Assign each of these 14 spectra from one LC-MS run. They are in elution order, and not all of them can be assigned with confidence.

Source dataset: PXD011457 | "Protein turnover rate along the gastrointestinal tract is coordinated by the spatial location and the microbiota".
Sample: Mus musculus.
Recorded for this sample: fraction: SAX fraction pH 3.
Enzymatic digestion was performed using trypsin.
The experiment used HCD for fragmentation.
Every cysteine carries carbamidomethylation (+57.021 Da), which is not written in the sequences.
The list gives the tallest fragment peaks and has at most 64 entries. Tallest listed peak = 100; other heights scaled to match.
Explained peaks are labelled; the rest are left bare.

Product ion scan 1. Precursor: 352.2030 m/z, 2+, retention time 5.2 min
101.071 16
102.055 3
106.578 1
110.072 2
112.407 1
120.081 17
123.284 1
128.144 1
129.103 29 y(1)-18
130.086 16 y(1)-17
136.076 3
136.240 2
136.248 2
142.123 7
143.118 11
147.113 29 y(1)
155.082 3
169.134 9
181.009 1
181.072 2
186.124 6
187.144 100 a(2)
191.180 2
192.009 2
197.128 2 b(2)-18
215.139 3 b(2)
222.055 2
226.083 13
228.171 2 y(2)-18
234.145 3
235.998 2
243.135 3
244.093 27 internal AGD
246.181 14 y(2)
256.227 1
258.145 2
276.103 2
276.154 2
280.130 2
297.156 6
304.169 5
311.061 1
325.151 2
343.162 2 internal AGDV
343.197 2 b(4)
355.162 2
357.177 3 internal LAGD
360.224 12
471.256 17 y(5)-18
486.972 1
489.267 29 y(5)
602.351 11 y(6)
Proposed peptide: TLAGDVK
Conf.: 0.95

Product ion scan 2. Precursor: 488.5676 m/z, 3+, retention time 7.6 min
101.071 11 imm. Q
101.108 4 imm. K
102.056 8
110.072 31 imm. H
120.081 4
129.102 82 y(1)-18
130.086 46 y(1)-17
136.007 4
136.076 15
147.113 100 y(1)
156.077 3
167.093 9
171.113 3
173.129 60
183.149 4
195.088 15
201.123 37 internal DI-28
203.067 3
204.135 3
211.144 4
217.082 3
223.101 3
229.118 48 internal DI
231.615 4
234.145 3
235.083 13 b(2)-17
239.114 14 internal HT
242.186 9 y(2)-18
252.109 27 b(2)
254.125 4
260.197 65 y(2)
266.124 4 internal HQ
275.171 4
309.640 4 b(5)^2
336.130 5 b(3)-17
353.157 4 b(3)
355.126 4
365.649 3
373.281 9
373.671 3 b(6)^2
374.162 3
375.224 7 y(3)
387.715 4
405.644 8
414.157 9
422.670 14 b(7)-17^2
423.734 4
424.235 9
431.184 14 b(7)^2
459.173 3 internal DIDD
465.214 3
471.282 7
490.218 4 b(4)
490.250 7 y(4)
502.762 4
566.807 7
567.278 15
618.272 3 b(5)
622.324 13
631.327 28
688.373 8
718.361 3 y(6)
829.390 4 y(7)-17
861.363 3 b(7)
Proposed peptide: NHTHQQDIDDLK
Conf.: 0.99

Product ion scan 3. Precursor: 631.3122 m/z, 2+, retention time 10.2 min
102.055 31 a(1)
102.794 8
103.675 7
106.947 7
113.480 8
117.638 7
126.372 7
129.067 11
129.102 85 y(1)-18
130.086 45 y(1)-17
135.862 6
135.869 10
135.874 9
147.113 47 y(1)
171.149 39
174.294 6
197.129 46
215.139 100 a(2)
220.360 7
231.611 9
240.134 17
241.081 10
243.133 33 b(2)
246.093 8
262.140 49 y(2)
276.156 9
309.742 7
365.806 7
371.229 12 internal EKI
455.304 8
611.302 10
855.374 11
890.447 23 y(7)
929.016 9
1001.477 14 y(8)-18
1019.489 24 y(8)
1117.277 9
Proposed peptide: EIEEEKIEDK
Conf.: 0.90

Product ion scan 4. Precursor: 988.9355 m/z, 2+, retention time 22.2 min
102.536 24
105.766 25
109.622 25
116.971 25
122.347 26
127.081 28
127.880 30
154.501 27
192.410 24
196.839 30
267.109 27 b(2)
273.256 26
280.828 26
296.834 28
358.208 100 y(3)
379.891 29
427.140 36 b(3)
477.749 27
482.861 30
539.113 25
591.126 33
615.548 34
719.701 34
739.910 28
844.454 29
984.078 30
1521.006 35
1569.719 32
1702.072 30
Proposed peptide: EHCEEYGRMLQADPNK
Conf.: 0.60
Competing matches: something unlisted 0.40

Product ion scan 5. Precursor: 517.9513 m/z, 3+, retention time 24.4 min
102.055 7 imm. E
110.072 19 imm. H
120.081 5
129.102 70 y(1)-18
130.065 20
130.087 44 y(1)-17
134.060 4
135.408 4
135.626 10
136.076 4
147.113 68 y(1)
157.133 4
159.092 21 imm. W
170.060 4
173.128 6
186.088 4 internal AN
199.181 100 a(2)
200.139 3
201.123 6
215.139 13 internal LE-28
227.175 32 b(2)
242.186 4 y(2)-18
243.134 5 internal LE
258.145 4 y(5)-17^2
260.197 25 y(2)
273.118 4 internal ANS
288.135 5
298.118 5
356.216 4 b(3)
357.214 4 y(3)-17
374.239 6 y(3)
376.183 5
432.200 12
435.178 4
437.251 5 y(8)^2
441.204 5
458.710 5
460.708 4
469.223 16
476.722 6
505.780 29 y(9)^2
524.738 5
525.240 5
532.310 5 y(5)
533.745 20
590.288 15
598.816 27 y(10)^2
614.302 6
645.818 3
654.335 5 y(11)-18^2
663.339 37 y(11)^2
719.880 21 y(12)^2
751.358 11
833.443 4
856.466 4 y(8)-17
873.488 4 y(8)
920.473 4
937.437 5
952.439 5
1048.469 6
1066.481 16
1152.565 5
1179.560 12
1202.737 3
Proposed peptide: LLEWHRANSANLK
Conf.: 0.99

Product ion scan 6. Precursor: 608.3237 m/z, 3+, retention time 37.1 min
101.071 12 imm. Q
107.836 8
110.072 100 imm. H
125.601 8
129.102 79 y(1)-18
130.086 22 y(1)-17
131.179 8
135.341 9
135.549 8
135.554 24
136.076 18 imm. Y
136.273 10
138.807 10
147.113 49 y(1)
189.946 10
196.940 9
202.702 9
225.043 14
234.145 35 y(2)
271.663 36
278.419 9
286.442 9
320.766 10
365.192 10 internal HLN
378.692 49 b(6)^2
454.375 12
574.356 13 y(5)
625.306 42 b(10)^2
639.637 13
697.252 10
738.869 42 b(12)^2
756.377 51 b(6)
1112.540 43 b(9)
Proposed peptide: HRYIADQLDHLNISK
Conf.: 0.90

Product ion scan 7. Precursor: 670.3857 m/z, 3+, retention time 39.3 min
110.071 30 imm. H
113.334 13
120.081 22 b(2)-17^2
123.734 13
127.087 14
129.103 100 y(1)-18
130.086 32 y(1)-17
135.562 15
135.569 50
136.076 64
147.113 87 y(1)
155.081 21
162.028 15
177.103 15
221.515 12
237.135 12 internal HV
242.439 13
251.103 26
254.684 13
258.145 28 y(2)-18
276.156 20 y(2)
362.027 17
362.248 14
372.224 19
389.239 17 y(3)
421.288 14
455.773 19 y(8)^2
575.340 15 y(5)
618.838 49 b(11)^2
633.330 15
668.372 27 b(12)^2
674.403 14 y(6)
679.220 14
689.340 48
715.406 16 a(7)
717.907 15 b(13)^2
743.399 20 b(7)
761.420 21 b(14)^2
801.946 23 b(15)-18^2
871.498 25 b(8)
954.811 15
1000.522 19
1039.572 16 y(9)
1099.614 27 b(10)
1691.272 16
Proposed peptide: VRTGETVKVEHVVSVLEK
Conf.: 0.99

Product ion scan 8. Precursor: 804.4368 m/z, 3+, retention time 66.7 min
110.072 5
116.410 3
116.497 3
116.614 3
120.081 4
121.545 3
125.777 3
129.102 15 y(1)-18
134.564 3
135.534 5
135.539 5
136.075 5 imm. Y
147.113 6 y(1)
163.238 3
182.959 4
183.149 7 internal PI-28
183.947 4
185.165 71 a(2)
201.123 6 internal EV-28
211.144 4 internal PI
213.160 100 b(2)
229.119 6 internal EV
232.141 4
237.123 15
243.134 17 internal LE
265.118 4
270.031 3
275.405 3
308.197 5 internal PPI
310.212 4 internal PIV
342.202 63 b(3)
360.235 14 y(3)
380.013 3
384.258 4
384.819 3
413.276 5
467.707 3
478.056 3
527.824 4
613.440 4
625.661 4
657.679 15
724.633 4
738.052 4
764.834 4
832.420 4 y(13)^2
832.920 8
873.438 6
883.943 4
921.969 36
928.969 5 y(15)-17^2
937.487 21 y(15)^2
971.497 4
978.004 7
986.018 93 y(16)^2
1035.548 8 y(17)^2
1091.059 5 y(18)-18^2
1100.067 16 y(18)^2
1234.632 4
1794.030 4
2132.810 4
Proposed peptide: VLEVPPIVYLRQEQEEEGRK
Conf.: 0.90

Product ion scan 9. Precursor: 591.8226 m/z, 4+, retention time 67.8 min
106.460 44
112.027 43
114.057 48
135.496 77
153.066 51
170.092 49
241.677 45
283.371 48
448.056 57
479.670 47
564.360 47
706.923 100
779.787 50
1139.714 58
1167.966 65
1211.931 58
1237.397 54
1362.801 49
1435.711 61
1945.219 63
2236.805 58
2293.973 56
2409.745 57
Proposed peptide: no peptide assigned

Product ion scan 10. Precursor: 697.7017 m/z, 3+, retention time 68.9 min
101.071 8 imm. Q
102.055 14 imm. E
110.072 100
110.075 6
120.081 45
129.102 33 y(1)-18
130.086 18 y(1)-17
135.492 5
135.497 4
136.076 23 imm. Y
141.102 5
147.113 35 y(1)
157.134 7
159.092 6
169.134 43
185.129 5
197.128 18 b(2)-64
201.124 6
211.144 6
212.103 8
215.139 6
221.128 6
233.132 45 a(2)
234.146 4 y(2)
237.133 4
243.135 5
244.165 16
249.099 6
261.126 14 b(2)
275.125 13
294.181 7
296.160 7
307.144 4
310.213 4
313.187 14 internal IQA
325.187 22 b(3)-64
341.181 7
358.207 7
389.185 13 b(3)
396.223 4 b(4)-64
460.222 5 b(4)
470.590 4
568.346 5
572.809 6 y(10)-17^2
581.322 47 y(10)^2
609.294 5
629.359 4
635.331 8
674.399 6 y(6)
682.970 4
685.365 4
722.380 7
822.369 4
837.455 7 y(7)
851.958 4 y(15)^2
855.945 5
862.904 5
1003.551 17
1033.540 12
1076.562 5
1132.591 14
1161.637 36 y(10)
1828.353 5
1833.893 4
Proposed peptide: M[Oxidation]IQALELDPNLYRVGQSK
Conf.: 0.90

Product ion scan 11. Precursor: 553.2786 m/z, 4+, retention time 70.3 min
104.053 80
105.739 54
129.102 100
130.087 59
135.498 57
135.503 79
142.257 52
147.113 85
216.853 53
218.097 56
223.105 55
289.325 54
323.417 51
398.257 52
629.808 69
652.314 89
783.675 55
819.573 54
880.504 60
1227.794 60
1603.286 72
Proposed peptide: no confident match

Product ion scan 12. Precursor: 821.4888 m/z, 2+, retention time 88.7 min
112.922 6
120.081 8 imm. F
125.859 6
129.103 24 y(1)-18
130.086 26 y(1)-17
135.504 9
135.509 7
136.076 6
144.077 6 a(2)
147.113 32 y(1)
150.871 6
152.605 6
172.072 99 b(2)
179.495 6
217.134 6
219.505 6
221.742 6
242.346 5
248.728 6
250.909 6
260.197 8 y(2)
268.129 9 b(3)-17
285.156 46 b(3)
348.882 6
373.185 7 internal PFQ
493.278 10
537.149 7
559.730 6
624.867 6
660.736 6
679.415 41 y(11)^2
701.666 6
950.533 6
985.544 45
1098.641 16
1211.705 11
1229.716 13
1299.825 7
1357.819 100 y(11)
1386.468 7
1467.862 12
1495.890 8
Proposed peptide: NGIPFQLRTIELLK
Conf.: 0.90

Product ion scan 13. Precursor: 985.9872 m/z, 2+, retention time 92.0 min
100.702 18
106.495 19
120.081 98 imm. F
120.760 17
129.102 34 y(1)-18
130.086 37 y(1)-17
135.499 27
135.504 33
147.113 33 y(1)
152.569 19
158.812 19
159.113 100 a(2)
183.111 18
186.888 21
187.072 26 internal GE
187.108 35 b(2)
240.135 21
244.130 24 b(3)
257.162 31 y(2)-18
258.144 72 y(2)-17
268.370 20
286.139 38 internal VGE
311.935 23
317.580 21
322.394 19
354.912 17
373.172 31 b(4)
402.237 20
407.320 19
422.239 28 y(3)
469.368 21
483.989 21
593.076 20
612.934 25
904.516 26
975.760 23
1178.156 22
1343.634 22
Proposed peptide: SVGEVMGIGRSFEEAFQK
Conf.: 0.90

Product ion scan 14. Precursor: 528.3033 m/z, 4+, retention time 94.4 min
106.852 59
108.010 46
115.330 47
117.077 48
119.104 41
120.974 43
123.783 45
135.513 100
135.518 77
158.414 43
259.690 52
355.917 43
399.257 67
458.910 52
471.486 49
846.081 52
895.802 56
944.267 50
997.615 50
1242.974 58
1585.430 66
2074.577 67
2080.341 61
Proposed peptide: no confident match